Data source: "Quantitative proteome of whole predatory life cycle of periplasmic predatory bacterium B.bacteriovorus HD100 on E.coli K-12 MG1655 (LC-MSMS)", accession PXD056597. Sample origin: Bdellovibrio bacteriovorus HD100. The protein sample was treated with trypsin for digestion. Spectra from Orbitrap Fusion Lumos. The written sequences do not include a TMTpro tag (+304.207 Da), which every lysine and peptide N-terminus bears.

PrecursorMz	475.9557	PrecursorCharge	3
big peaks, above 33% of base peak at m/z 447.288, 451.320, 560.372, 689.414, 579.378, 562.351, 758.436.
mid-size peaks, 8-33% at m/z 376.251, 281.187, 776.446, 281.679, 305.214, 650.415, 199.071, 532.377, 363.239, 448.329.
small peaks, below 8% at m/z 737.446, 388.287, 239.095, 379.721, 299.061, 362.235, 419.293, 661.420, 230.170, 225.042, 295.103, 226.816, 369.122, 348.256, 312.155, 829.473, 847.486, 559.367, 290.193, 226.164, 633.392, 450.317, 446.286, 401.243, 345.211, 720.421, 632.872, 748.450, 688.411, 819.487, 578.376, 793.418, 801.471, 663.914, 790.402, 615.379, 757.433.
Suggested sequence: AALESAQK
Certainty: 99%
Modifications: only the fixed ones | Formula: C50[13C]14H110N12[15N]4O19 | Explained intensity: 80% | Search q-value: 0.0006 | Protein: Uncharacterized protein (Bd2058, Q6MLF3) | Taxon: Bdellovibrio bacteriovorus | Measured neutral mass: 1424.845 Da | Order not fixed by the main ion series: none
Explained peaks:
m/z 226.164: y(1)(2+)
m/z 281.679: y(2)-NH3(2+)
m/z 290.193: y(2)(2+)
m/z 305.214: tag ion
m/z 348.256: a(1)
m/z 376.251: b(1)
m/z 419.293: a(2)
m/z 447.288: b(2)
m/z 451.320: y(1)
m/z 532.377: a(3)
m/z 560.372: b(3)
m/z 562.351: y(2)-NH3
m/z 579.378: y(2)
m/z 633.392: y(3)-NH3
m/z 650.415: y(3)
m/z 661.420: a(4)
m/z 689.414: b(4)
m/z 720.421: y(4)-NH3
m/z 737.446: y(4)
m/z 748.450: a(5)
m/z 758.436: b(5)-H2O
m/z 776.446: b(5)
m/z 819.487: a(6)
m/z 829.473: b(6)-H2O
m/z 847.486: b(6)